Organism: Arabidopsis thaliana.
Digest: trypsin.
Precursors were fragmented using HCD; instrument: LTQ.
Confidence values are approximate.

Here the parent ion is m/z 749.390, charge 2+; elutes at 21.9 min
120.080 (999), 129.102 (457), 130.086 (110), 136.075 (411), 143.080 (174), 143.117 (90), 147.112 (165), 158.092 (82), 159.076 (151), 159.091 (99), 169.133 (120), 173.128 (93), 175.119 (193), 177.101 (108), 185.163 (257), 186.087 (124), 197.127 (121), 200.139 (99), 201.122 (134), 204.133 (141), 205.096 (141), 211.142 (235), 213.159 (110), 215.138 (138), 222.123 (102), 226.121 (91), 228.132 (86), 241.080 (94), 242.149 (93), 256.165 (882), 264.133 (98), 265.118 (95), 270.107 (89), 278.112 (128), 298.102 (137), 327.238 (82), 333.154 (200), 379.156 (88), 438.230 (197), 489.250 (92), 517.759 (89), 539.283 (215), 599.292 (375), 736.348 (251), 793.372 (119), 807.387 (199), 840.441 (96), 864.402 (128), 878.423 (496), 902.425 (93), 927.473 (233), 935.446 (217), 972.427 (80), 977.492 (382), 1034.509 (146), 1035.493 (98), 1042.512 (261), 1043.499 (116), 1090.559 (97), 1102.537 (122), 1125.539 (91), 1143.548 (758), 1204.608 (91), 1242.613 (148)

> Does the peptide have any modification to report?
No, there is none to report.

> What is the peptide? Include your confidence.
AALVTDSSTLTSFGK
Est. probability: 0.99
Close rivals: none close

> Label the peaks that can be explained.
120.080 imm F, 256.165 b3, 1143.548 y11, 129.102 y1-H2O, 927.473 y9, 539.283 y5, 438.230 y4, 143.080 b2, 147.112 y1, 1242.613 y12, 204.133 y2, 130.086 y1-NH3, 840.441 y8, 1125.539 y11-H2O

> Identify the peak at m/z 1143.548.
The identity of the m/z 1143.548 peak is y11: the last 11 residues (TDSSTLTSFGK), charge 1+.

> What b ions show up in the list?
b2 and b3.

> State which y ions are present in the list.
y1, y2, y4, y5, y8, y9, y11 and y12.

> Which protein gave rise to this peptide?
(thale cress) hypothetical protein (AT9943_LOCUS18922, A0A7G2FBZ1), residues 119 to 133; the same sequence is also encoded elsewhere (other genes: 1).